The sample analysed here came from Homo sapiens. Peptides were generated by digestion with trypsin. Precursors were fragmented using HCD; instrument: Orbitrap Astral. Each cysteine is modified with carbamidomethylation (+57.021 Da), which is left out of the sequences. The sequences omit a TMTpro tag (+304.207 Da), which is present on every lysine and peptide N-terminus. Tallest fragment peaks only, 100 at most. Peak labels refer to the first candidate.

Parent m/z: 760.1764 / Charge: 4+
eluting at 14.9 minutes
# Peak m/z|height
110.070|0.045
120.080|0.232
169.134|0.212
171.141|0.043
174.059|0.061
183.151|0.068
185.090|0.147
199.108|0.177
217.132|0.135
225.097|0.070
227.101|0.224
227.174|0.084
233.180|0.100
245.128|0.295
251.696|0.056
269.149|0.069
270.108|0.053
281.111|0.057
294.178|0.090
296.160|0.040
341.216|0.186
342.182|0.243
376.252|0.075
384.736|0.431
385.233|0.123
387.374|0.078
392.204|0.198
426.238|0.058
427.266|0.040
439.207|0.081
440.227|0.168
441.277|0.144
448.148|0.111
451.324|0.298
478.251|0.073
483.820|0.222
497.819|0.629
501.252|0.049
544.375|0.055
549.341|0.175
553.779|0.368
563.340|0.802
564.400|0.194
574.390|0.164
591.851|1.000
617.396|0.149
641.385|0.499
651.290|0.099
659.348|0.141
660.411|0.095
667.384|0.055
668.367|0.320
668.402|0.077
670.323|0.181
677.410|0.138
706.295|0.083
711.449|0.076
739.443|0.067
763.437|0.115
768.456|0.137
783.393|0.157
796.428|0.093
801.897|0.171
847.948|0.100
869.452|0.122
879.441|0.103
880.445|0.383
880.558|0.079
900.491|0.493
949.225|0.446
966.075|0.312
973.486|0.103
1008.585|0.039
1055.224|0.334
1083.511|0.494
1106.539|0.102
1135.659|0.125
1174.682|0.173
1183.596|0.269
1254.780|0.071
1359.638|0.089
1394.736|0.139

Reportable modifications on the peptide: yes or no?
No, none to report.

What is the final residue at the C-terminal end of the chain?
Lysine (K)

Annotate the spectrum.
451.32 is y1, 668.37 is y3, 783.39 is y4, 392.20 is y4²⁺, 880.45 is y5, 1106.54 is y7, 553.78 is y7²⁺, 376.25 is b1, 574.39 is b3, 711.45 is b4, 768.46 is b5, 384.74 is b5²⁺, 441.28 is b6²⁺, 497.82 is b7²⁺, 563.34 is b8²⁺, 591.85 is b9²⁺, 641.39 is b10²⁺, 739.44 is b12²⁺, 199.11 is internal PE-CO, 217.13 is internal PF-CO, 227.10 is internal PE, 227.17 is internal IL, 245.13 is internal PF, 270.11 is internal PDG, 294.18 is internal PVP, 342.18 is internal PFP, 110.07 is H immonium, 120.08 is F immonium

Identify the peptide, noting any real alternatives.
AVVHGILMGVPVPFPIPEPDGCK (99%)

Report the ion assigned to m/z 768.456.
m/z 768.456 corresponds to b5, i.e. the first 5 residues (AVVHG), charge 1+.

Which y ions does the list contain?
y1, y3, y4, y5 and y7.